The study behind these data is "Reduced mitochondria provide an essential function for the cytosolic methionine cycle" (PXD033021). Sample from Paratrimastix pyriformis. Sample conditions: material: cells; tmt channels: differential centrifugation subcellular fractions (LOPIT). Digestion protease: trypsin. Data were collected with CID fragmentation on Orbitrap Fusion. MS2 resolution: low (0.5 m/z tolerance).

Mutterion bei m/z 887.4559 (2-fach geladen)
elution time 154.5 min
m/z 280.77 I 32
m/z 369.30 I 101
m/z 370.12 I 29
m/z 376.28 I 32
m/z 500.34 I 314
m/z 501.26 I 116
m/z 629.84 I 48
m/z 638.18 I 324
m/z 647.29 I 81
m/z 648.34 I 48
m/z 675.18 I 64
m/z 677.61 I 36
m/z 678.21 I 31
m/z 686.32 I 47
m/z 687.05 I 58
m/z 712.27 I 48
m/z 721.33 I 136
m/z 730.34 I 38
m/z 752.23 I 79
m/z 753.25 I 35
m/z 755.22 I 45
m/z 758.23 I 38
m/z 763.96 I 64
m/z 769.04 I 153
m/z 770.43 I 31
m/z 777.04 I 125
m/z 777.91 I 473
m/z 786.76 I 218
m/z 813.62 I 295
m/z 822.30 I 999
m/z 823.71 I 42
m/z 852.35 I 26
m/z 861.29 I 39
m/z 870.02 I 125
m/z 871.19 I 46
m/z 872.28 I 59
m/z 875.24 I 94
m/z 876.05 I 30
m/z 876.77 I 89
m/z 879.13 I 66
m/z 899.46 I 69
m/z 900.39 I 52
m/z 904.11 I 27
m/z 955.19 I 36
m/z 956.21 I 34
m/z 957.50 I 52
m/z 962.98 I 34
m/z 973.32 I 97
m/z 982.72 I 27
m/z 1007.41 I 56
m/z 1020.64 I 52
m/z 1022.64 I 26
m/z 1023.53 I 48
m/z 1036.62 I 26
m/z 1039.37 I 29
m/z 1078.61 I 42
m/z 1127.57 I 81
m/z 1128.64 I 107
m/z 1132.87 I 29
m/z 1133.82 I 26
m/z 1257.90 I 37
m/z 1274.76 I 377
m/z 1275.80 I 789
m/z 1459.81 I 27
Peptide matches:
- [+229.1629]-YNSGTFGGNFPSLAL (confidence 0.75)
Observed mass: 1772.897 Da
Fragment assignments: 500.34 y5, 647.29 y6, 875.24 y9, 1022.64 y10, 752.23 b5, 899.46 b6, 1127.57 b9, 1274.76 b10, 501.26 y5 M+1, 753.25 b5 M+1, 876.05 y9 M+1